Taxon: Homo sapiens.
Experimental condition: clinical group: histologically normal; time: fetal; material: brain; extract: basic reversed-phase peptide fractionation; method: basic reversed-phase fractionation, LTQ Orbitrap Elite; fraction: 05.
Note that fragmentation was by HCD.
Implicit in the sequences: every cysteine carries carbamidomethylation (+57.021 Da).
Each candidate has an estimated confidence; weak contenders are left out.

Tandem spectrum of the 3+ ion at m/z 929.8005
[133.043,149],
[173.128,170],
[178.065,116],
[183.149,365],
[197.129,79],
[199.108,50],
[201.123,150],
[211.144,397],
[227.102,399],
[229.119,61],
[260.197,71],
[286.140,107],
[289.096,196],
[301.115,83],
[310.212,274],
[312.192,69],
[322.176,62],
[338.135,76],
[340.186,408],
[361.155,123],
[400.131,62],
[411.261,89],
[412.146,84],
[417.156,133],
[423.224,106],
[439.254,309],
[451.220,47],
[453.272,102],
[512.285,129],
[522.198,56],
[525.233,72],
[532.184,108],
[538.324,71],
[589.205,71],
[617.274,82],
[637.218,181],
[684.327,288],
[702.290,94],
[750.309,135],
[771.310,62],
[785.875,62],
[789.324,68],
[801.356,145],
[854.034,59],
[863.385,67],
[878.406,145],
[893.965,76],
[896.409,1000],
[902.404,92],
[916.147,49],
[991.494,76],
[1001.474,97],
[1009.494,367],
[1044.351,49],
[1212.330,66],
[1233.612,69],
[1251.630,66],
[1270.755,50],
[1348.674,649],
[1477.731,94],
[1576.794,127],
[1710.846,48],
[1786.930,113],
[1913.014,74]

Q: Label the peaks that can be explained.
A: 133.04 imm. C(cam), 173.13 a(2), 183.15 PI-CO internal, 197.13 VP internal, 199.11 EP-CO internal, 201.12 b(2), 211.14 PI internal, 227.10 EP internal, 229.12 VE internal, 260.20 y(2), 286.14 N(deam)GI internal, 289.10 CQ internal, 301.12 QN(deam)G internal, 310.21 IVP internal, 322.18 PEI-H2O internal, 340.19 PEI internal, 361.16 b(3), 417.16 CQQ internal, 439.25 PIVE internal, 453.27 PEIL internal, 512.29 y(4), 522.20 PDGDH internal, 532.18 CQQN(deam) internal, 617.27 b(5), 637.22 PDGDHD internal, 684.33 y(6), 771.31 b(7)-H2O, 789.32 b(7), 878.41 y(8)-H2O, 893.97 y(16)(2+), 896.41 y(8), 902.40 b(8), 991.49 y(9)-H2O, 1001.47 b(9), 1009.49 y(9), 1233.61 y(11)-H2O, 1251.63 y(11), 1348.67 y(12), 1477.73 y(13), 1576.79 y(14), 1786.93 y(16)

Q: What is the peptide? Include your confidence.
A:
- SICQQN(deam)GIVPIVEPEILPDGDHDLK, probability 98%

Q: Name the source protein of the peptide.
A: Fructose-bisphosphate aldolase C (ALDOC, P09972), residues 176 to 200 (other genes whose proteins hold it: 1).